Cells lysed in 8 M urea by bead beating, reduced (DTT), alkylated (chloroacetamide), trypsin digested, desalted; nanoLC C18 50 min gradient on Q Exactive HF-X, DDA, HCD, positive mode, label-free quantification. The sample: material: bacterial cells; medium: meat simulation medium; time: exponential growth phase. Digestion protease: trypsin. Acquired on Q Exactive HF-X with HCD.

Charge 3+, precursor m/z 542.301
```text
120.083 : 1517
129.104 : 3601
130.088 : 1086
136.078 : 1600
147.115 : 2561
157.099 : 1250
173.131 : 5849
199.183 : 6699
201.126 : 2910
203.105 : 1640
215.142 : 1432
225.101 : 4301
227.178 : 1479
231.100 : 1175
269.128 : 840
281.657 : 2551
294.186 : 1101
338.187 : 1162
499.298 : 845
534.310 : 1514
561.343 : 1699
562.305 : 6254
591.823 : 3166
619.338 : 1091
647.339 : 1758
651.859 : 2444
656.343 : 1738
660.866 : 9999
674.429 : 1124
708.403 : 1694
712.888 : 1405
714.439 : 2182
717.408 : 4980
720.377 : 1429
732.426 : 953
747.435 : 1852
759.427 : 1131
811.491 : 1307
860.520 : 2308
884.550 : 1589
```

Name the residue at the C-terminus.
Arginine [R].

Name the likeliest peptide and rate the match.
SLLEN[Deamidated]GAQHITVVSR (confidence 98%)

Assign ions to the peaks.
173.13 is a2, 591.82 is y11++, 201.13 is b2, 647.34 is y12-H2O++, 656.34 is y12++, 561.34 is y5, 534.31 is y10++, 712.89 is y13++, 811.49 is y7, 674.43 is y6